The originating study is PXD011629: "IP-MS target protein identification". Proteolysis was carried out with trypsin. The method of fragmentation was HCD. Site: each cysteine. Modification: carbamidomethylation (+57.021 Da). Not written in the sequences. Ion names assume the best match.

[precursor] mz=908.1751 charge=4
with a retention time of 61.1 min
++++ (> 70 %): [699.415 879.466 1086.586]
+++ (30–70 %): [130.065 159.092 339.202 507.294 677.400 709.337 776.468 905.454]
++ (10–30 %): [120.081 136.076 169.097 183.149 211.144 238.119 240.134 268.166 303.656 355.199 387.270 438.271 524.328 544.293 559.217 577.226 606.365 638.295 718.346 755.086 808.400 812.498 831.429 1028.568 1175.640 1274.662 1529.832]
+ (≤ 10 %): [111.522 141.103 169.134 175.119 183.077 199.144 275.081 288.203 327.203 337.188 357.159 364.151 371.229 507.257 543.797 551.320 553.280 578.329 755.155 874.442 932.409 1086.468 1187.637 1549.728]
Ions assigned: none
Proposed peptides: none found
Measured neutral mass: 3628.671 Da
Some peaks fit a peptide that may have been co-isolated: EANFDINQLYDCNWVVVNCSTPGNFFHVLR/4 at m/z 907.92, with y1 175.119, y2 288.203, y3 387.270, y4 524.328, b5 577.226, b8 932.409, y9 1086.586, y10 1187.637, y11 1274.662